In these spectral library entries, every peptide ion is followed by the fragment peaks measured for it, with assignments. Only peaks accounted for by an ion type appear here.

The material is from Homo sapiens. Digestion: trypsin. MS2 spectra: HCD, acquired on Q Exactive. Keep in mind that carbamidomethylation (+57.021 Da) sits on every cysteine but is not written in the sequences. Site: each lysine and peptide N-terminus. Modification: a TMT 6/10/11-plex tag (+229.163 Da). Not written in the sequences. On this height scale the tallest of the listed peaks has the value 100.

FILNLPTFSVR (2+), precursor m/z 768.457
1244.721 4 = b9-H2O+
1159.679 25 = y10+
1046.599 30 = y9+
1028.636 13 = b7+
1010.622 5 = b7-H2O+
933.515 20 = y8+
830.534 33 = b5+
819.475 12 = y7+
802.539 11 = a5+
759.945 2 = parent-NH3++
759.454 3 = parent-H2O++
717.449 56 = b4+
706.387 22 = y6+
689.453 4 = a4+
689.361 11 = y6-NH3+
603.406 26 = b3+
575.412 4 = a3+
532.275 2 = int. PTFSV
508.286 2 = y4+
491.262 5 = y4-NH3+
490.323 40 = b2+
462.328 13 = a2+
433.209 6 = int. PTFS
377.238 62 = b1+
361.218 2 = y3+
349.243 28 = a1+
346.176 5 = int. PTF
344.192 2 = y3-NH3+
341.218 10 = int. ILN
328.165 4 = int. PTF-H2O
274.187 6 = y2+
257.160 5 = y2-NH3+
230.170 100 = intact tag
228.134 6 = int. LN
227.175 1 = int. IL
199.108 8 = int. PT
187.108 2 = int. SV
181.097 8 = int. PT-H2O
175.119 29 = y1+
171.113 2 = int. PT-CO
159.113 4 = int. SV-CO
158.092 4 = y1-NH3+
120.081 10 = immonium F
Match confidence: 0.99

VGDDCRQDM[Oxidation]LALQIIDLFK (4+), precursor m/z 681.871
977.623 13 = y6+
864.540 37 = y5+
751.455 97 = y4+
733.445 2 = y4-H2O+
636.428 59 = y3+
616.314 69 = b4+
588.270 42 = b8++
560.224 4 = int. DCRQ
523.344 100 = y2+
501.286 27 = b3+
386.260 4 = b2+
376.276 86 = y1+
359.248 2 = y1-NH3+
342.203 6 = int. IID
329.239 9 = b1+
301.244 4 = a1+
230.170 53 = intact tag
120.081 18 = immonium F
Match confidence: 0.90

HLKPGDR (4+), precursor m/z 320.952
480.312 2 = b2+
444.220 24 = y4+
419.290 2 = b3++
367.228 34 = b1+
347.167 10 = y3+
339.234 12 = a1+
270.108 2 = int. PGD
230.170 100 = intact tag
222.614 4 = y4++
184.118 4 = b1++
175.119 23 = y1+
158.092 7 = y1-NH3+
Match confidence: 0.98